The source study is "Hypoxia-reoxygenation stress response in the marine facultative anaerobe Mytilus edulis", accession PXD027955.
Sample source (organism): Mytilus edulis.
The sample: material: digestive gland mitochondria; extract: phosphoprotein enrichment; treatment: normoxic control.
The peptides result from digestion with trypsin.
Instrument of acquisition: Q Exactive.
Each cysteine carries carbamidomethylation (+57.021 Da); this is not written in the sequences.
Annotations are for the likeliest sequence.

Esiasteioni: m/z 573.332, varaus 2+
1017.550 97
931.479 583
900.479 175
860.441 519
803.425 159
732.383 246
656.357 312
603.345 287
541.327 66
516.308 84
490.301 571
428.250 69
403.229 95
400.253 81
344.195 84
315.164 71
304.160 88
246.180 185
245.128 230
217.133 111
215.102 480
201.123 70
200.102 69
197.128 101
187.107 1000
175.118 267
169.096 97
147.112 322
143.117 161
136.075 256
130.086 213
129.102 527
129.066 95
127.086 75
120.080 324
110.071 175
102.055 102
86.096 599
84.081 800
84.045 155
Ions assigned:
* 84.045 = Imm-E-H2O
* 84.081 = Imm-K-NH3
* 86.096 = Imm-L/I
* 102.055 = Imm-E
* 120.080 = Imm-F
* 129.102 = y1-H2O
* 130.086 = y1-NH3
* 147.112 = y1
* 169.096 = b2-NH3
* 246.180 = y2
* 315.164 = b3
* 344.195 = PFV internal
* 400.253 = a4
* 428.250 = b4
* 490.301 = y4
* 541.327 = b5
* 656.357 = b6
* 900.479 = b8
* 1017.550 = y9
Match: KGEIIDPFVK, probability 99%
Modified residues: none
Elemental formula: C54H88N12O15
Calculated monoisotopic mass: 1144.6492 Da
Intensity explained: 48%
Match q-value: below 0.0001
Neutral mass: 1144.649 Da